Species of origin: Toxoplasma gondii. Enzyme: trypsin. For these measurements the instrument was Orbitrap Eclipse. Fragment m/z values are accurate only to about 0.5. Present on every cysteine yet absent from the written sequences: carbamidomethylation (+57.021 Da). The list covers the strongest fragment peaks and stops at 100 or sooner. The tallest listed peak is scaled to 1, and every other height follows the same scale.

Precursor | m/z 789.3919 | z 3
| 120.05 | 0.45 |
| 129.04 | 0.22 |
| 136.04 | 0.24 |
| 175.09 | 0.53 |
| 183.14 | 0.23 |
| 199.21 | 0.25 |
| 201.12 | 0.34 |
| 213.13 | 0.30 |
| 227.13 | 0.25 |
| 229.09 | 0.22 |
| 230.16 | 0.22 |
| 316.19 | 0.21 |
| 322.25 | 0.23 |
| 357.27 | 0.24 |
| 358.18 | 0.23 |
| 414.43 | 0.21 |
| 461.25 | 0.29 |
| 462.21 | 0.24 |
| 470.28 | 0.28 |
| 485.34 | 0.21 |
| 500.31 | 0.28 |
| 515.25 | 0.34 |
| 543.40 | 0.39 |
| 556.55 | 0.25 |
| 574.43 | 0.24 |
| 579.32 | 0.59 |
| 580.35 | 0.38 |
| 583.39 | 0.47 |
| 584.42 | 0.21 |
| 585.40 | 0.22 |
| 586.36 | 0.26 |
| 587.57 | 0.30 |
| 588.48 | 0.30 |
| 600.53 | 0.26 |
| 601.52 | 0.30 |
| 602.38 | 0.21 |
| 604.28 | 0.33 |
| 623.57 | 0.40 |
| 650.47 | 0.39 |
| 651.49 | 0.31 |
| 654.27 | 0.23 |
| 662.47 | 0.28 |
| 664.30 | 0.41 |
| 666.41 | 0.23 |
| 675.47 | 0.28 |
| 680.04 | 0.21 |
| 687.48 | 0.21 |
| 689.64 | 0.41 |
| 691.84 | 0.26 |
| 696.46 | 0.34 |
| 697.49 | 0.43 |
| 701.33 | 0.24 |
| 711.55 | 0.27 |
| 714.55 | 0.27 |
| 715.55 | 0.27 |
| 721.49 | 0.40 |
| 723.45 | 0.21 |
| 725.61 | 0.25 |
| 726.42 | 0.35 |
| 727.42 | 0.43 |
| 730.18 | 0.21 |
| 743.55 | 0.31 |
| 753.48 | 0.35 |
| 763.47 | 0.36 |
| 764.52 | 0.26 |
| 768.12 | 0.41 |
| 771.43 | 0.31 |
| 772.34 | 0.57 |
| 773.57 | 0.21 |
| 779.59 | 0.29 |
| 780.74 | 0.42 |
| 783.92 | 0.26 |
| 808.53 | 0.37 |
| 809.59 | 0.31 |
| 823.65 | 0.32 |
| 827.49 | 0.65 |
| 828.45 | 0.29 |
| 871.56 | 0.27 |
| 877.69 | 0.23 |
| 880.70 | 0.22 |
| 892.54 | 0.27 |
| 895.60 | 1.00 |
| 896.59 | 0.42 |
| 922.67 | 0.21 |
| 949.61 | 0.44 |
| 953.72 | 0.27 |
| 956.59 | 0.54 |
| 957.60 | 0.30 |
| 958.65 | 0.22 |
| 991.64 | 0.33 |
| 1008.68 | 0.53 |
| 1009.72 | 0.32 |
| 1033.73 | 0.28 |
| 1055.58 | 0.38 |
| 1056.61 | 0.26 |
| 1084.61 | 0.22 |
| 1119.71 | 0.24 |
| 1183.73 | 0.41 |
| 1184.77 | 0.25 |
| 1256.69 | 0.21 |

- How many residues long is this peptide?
  Peptide length = 21 residues.

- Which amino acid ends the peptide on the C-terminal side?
  R, arginine.

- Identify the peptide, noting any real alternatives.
  - IDEAATILQEVQVETFGAM(+15.99)ER (high, 99%)

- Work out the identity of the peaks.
  imm F = 120.05, y1 = 175.09, y7^2+ or b8^2+ = 414.43, b5 = 500.31, y5 = 579.32, b6 = 601.52, b7-18 = 696.46, b7 = 714.55, y6 = 726.42, y7 = 827.49, y7 isotope = 828.45, b18-18^2+ = 949.61, y8 = 956.59, y8 isotope = 957.60, y9 = 1055.58, y9 isotope = 1056.61, b10 = 1084.61, b11 or y10 = 1183.73